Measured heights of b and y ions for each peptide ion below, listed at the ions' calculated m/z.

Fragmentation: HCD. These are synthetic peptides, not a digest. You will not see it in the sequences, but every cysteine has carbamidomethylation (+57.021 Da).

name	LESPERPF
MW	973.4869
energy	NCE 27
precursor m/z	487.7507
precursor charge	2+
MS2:
- 243.134, 47 <b2>
- 263.139, 4 <y2>
- 323.171, 25 <y5++>
- 330.166, 9 <b3>
- 366.687, 15 <y6++>
- 419.240, 4 <y3>
- 548.283, 7 <y4>
- 645.336, 45 <y5>
- 712.362, 1 <b6>
- 732.367, 100 <y6>
- 861.410, 16 <y7>
//

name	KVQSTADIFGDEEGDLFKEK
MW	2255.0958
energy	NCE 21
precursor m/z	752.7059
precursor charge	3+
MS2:
- 147.113, 26 <y1>
- 228.171, 31 <b2>
- 276.155, 23 <y2>
- 332.705, 20 <y5++>
- 356.229, 17 <b3>
- 365.690, 6 <b7++>
- 404.250, 23 <y3>
- 418.729, 20 <y7++>
- 422.232, 14 <b8++>
- 443.261, 6 <b4>
- 483.251, 20 <y8++>
- 495.766, 11 <b9++>
- 524.277, 6 <b10++>
- 544.309, 9 <b5>
- 547.772, 43 <y9++>
- 551.319, 17 <y4>
- 581.791, 11 <b11++>
- 605.285, 23 <y10++>
- 615.346, 9 <b6>
- 633.796, 40 <y11++>
- 646.312, 23 <b12++>
- 664.403, 26 <y5>
- 707.330, 57 <y12++>
- 710.833, 17 <b13++>
- 730.373, 77 <b7>
- 739.344, 3 <b14++>
- 763.872, 51 <y13++>
- 779.430, 11 <y6>
- 796.857, 29 <b15++>
- 821.386, 11 <y14++>
- 836.451, 60 <y7>
- 843.457, 100 <b8>
- 853.399, 6 <b16++>
- 856.904, 11 <y15++>
- 907.428, 9 <y16++>
- 950.944, 49 <y17++>
- 965.494, 26 <y8>
- 990.525, 26 <b9>
- 1014.973, 71 <y18++>
- 1047.547, 9 <b10>
- 1055.502, 23 <b19++>
- 1064.508, 94 <y19++>
- 1094.536, 11 <y9>
- 1162.574, 17 <b11>
- 1209.563, 9 <y10>
- 1266.585, 37 <y11>
- 1291.616, 6 <b12>
- 1413.653, 9 <y12>
//

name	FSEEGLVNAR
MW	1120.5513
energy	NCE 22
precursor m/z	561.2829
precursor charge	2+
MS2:
- 175.119, 5 <y1>
- 235.108, 47 <b2>
- 246.156, 9 <y2>
- 360.199, 46 <y3>
- 364.150, 17 <b3>
- 379.711, 1 <y7++>
- 444.233, 23 <y8++>
- 459.267, 68 <y4>
- 487.749, 14 <y9++>
- 493.193, 31 <b4>
- 550.214, 6 <b5>
- 572.352, 21 <y5>
- 629.373, 100 <y6>
- 663.298, 13 <b6>
- 758.416, 60 <y7>
- 762.367, 8 <b7>
- 876.410, 2 <b8>
- 887.458, 59 <y8>
- 947.447, 1 <b9>
- 974.490, 29 <y9>
//

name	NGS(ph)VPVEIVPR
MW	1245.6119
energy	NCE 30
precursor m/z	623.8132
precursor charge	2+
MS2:
- 172.072, 3 <b2>
- 175.119, 2 <y1>
- 272.172, 10 <y2>
- 339.070, 4 <b3>
- 371.240, 8 <y3>
- 405.248, 30 <y7++>
- 454.782, 5 <y8++>
- 484.324, 5 <y4>
- 613.367, 8 <y5>
- 712.435, 5 <y6>
- 809.488, 100 <y7>
- 908.556, 6 <y8>
//

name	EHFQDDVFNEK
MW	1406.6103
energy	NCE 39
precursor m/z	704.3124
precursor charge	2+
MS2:
- 147.113, 23 <y1>
- 267.109, 100 <b2>
- 276.155, 17 <y2>
- 390.198, 29 <y3>
- 414.177, 32 <b3>
- 537.267, 26 <y4>
- 542.236, 5 <b4>
- 636.335, 9 <y5>
- 657.263, 1 <b5>
- 751.362, 4 <y6>
- 772.290, 12 <b6>
- 866.389, 5 <y7>
- 871.358, 9 <b7>
- 994.448, 3 <y8>
- 1141.516, 4 <y9>
//

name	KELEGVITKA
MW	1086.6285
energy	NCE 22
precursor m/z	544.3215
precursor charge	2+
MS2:
- 218.150, 32 <y2>
- 258.145, 6 <b2>
- 319.198, 25 <y3>
- 371.229, 14 <b3>
- 432.282, 14 <y4>
- 499.798, 51 <b9++>
- 500.271, 32 <b4>
- 588.372, 21 <y6>
- 656.361, 33 <b6>
- 717.414, 19 <y7>
- 769.445, 74 <b7>
- 830.498, 42 <y8>
- 870.493, 90 <b8>
- 959.541, 100 <y9>
//

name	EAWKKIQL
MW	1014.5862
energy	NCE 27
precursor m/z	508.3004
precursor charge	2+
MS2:
- 132.102, 8 <y1>
- 201.087, 31 <b2>
- 260.160, 31 <y2>
- 373.245, 8 <y3>
- 387.166, 15 <b3>
- 408.261, 100 <y6++>
- 442.753, 85 <b7++>
- 443.779, 77 <y7++>
- 501.340, 54 <y4>
- 629.434, 69 <y5>
- 643.356, 15 <b5>
- 756.440, 31 <b6>
- 815.514, 62 <y6>
- 884.499, 8 <b7>
//

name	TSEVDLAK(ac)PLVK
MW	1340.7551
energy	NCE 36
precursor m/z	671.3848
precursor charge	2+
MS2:
- 147.113, 7 <y1>
- 189.087, 19 <b2>
- 246.181, 15 <y2>
- 318.130, 18 <b3>
- 359.265, 4 <y3>
- 405.776, 1 <y7++>
- 417.198, 3 <b4>
- 456.318, 100 <y4>
- 532.225, 3 <b5>
- 626.424, 21 <y5>
- 697.461, 23 <y6>
- 810.545, 12 <y7>
- 925.572, 24 <y8>
- 1024.640, 8 <y9>
- 1153.683, 2 <y10>
//

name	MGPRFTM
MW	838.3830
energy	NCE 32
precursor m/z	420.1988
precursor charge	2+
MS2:
- 150.058, 28 <y1>
- 189.069, 8 <b2>
- 251.106, 3 <y2>
- 326.168, 6 <y5++>
- 442.223, 7 <b4>
- 554.276, 5 <y4>
- 589.292, 4 <b5>
- 651.328, 39 <y5>
- 690.339, 10 <b6>
- 708.350, 100 <y6>
//

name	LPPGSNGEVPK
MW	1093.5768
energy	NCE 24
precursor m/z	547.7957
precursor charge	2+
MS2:
- 211.144, 39 <b2>
- 244.166, 6 <y2>
- 308.197, 1 <b3>
- 442.727, 24 <y9++>
- 491.254, 100 <y10++>
- 730.373, 1 <y7>
- 787.394, 3 <y8>
- 851.426, 4 <b9>
- 884.447, 97 <y9>
- 981.500, 2 <y10>
//

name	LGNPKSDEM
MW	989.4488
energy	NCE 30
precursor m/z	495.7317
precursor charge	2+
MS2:
- 150.058, 90 <y1>
- 171.113, 41 <b2>
- 285.156, 37 <b3>
- 353.657, 8 <y6++>
- 421.206, 10 <b8++>
- 609.255, 8 <y5>
- 706.308, 100 <y6>
- 712.362, 23 <b7>
- 820.351, 23 <y7>
- 841.405, 68 <b8>
- 877.372, 51 <y8>
//

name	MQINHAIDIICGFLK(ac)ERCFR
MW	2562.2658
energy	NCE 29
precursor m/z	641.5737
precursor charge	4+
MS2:
- 175.119, 1 <y1>
- 260.106, 7 <b2>
- 312.650, 2 <b5++>
- 348.168, 5 <b6++>
- 462.224, 11 <b8++>
- 472.229, 7 <y10+++>
- 509.923, 2 <y11+++>
- 518.766, 2 <b9++>
- 525.779, 4 <y7++>
- 599.313, 6 <y8++>
- 624.292, 2 <b5>
- 627.824, 43 <y9++>
- 693.021, 5 <y16+++>
- 695.329, 5 <b6>
- 707.840, 100 <y10++>
- 731.035, 1 <y17+++>
- 764.382, 37 <y11++>
- 768.729, 11 <y18+++>
- 808.413, 2 <b7>
- 811.416, 7 <y19+++>
- 820.924, 8 <y12++>
- 878.437, 18 <y13++>
- 923.440, 24 <b8>
- 934.979, 10 <y14++>
- 970.498, 6 <y15++>
- 1036.524, 21 <b9>
- 1149.609, 4 <b10>
//

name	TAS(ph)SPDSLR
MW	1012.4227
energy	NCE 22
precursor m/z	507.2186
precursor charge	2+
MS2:
- 173.092, 74 <b2>
- 175.119, 7 <y1>
- 288.203, 4 <y2>
- 294.161, 9 <y5++>
- 337.677, 2 <y6++>
- 340.090, 12 <b3>
- 375.235, 8 <y3>
- 421.176, 4 <y7++>
- 427.122, 3 <b4>
- 456.695, 7 <y8++>
- 490.262, 4 <y4>
- 587.315, 77 <y5>
- 674.347, 30 <y6>
- 841.345, 100 <y7>
//